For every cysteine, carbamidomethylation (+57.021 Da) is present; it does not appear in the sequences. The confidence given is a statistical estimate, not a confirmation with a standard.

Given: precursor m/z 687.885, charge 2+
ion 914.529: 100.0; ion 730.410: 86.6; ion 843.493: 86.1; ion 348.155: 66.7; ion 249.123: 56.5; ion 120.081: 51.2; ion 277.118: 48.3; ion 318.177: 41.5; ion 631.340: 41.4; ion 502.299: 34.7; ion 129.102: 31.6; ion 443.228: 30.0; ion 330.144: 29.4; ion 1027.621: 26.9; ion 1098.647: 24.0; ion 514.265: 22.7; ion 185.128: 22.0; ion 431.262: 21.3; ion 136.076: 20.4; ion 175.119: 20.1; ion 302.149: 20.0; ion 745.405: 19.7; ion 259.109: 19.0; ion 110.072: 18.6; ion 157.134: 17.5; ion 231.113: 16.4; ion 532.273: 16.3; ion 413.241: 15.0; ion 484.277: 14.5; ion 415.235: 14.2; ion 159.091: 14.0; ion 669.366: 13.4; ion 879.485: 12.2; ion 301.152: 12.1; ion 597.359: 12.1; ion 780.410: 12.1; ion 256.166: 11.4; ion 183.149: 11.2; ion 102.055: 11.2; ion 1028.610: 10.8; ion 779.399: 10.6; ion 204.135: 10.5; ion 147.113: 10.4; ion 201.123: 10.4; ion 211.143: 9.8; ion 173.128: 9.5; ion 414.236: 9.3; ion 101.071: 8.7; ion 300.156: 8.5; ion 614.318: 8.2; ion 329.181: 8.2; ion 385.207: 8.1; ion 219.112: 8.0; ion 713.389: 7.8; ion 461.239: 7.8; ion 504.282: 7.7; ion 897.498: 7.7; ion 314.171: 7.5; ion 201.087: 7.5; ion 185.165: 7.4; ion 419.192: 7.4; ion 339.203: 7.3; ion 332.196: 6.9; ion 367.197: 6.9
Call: EFALAIVEALNGK (0.99)
Mods: none
Formula: C63H103N15O19
Monoisotopic mass: 1373.7555 Da
Share of listed intensity explained: 76%
Bonds covered: 11 of 12
Taxon: Homo sapiens
Residues whose order the peaks leave open: E1-F2
Assigned peaks: 102.06 (a1); 120.08 (immonium F); 129.10 (y1-H2O); 147.11 (y1); 157.13 (int AL-CO); 185.13 (int AL); 201.09 (int EA); 204.14 (y2); 219.11 (int FA); 249.12 (a2); 256.17 (int ALA); 259.11 (b2-H2O); 277.12 (b2); 300.16 (int VEA); 301.15 (y3-NH3); 314.17 (int EAL); 318.18 (y3); 330.14 (b3-H2O); 332.20 (int FAL); 348.16 (b3); 413.24 (y8-H2O++); 414.24 (y4-NH3); 431.26 (y4); 443.23 (b4-H2O); 461.24 (b4); 502.30 (y5); 504.28 (a5); 514.27 (b5-H2O); 532.27 (b5); 614.32 (y6-NH3); 631.34 (y6); 713.39 (y7-NH3); 730.41 (y7); 843.49 (y8); 897.50 (y9-NH3); 914.53 (y9); 1027.62 (y10); 1098.65 (y11)

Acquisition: Source species: Homo sapiens. Sample details: material: lung tissue; clinical group: lung adenocarcinoma tumor; method: nanoLC-MS/MS, Q Exactive Plus, data-dependent, label-free. Frag. method: HCD.